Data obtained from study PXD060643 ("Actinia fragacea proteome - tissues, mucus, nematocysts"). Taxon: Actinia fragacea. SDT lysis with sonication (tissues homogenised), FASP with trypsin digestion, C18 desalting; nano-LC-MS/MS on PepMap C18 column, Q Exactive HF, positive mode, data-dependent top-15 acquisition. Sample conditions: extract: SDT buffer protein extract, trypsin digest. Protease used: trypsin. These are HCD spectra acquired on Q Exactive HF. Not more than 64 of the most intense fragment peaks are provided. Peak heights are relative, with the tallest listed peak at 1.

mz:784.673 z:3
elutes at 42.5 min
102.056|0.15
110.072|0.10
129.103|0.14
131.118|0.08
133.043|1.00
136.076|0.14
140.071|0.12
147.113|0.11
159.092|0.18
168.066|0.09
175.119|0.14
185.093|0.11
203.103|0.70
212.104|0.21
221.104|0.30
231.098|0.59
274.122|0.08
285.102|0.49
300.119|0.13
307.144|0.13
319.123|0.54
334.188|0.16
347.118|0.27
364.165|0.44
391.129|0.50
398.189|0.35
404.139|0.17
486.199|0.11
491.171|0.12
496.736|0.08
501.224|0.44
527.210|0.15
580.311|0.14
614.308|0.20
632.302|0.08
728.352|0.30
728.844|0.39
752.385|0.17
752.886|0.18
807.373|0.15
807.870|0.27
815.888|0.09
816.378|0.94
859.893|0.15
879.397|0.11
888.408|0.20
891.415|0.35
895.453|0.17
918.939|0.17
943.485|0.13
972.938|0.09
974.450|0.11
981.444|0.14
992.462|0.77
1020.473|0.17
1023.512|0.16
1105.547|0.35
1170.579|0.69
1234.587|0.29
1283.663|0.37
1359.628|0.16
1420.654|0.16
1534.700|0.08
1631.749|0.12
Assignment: TEC(+57.02)WGSPN(+0.98)GQEITYNLHGC(+57.02)K
Confidence in the match: 0.55
Also possible: TEC(+57.02)WGSPNGQ(+0.98)EITYNLHGC(+57.02)K (0.45)
Localization is not certain.
Assigned peaks, taking the likeliest candidate: {"147.113": "y1 +K", "307.144": "y2 +C(+57.02)", "364.165": "y3 +G", "501.224": "y4 +H", "614.308": "y5 +L", "728.352": "y6 +N", "891.415": "y7 +Y", "992.462": "y8 +T", "496.736": "y8++", "1105.547": "y9 +I", "1234.587": "y10 +E", "1534.700": "y13 +N(+0.98)GQ", "1631.749": "y14 +P", "816.378": "y14++", "859.893": "y15++ +S", "888.408": "y16++ +G", "981.444": "y17++ +W", "231.098": "b2 +TE", "391.129": "b3 +C(+57.02)", "129.103": "y1-H2O", "974.450": "y8-H2O", "807.373": "y14-H2O++", "807.870": "y14-NH3++", "879.397": "y16-H2O++", "972.938": "y17-NH3++", "203.103": "a2", "185.093": "internal-SP", "300.119": "internal-SPN(+0.98)", "319.123": "internal-C(+57.02)W-CO", "347.118": "internal-C(+57.02)W", "404.139": "internal-C(+57.02)WG", "491.171": "internal-C(+57.02)WGS", "527.210": "internal-PN(+0.98)GQE", "102.056": "immonium E", "110.072": "immonium H", "133.043": "immonium C(cam)", "136.076": "immonium Y", "159.092": "immonium W"}